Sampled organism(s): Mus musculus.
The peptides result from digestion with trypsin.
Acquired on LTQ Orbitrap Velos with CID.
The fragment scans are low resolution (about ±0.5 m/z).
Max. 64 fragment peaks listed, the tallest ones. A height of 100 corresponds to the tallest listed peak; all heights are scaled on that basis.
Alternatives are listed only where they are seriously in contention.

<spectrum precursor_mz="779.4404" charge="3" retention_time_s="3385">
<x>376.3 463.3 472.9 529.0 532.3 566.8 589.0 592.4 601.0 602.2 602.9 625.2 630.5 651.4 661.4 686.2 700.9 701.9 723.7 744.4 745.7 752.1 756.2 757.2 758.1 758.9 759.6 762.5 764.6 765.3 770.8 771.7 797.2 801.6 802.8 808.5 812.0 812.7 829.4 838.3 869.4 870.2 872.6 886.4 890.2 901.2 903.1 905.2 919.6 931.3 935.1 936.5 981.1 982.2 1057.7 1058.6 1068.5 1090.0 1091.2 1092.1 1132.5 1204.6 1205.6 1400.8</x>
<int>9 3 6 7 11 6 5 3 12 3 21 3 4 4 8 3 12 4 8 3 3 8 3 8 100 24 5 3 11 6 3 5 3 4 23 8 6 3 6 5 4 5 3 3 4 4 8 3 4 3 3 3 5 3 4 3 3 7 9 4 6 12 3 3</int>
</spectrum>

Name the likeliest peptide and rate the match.
* [TMT6plex]-C[Nethylmaleimide]K[TMT6plex]ELFPVQM[Oxidation]EGVK[TMT6plex] (confident, 99%)

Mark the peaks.
- y(1), 376.3
- y(3), 532.3
- y(8)^2+, 566.8
- b(5)^2+, 602.9
- b(6)^2+, 651.4
- y(4), 661.4
- b(7)^2+, 700.9
- b(8)^2+, 764.6
- y(5), 808.5
- b(10)^2+, 903.1
- y(6), 936.5
- b(12)^2+, 981.1
- b(4), 1057.7
- b(4) M+1, 1058.6
- y(8), 1132.5
- b(5), 1204.6
- b(5) M+1, 1205.6
- b(7), 1400.8

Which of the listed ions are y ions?
y1, y3, y4, y5, y6 and y8.

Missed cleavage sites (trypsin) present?
1, located after K2.